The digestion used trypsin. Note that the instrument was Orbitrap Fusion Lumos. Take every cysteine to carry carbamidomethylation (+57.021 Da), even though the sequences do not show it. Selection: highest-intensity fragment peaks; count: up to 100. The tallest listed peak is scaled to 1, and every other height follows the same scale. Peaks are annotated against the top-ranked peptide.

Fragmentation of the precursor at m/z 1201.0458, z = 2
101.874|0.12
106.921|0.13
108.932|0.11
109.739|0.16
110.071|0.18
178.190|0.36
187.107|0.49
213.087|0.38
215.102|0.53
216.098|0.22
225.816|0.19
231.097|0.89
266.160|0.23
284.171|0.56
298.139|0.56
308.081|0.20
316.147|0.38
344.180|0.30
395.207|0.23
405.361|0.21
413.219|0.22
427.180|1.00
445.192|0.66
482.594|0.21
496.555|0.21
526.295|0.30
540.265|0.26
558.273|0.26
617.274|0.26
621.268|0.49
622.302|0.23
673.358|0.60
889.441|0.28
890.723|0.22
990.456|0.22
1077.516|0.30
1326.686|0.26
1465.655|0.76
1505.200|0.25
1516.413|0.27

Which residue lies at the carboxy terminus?
K (lysine).

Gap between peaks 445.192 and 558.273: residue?
The residue matching the gap of 113.081 is leucine or isoleucine (L/I), residue mass 113.084.

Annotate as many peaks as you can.
284.171 [y2 +HK], 413.219 [y3 +E], 526.295 [y4 +L], 673.358 [y5 +F], 889.441 [y7 +SE], 1077.516 [y9 +ST], 1465.655 [y12 +MQE], 215.102 [b2 +DV], 316.147 [b3 +T], 445.192 [b4 +E], 558.273 [b5 +L], 266.160 [y2-H2O], 395.207 [y3-H2O], 298.139 [b3-H2O], 427.180 [b4-H2O], 540.265 [b5-H2O], 187.107 [a2], 213.087 [int TE-H2O], 216.098 [int SQ], 231.097 [int TE], 344.180 [int TEL], 110.071 [H immonium]

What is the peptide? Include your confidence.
{"DVTELSQYMQESTSEFLEHK": "99%"}

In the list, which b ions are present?
b2, b3, b4 and b5.

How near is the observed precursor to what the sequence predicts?
Referenced to the computed m/z of 1201.0468, the error is -0.9 ppm.

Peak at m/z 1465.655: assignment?
That's y12 at m/z 1465.655, in other words the last 12 residues (MQESTSEFLEHK), charge 1+.

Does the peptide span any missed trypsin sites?
Missed cleavages: none.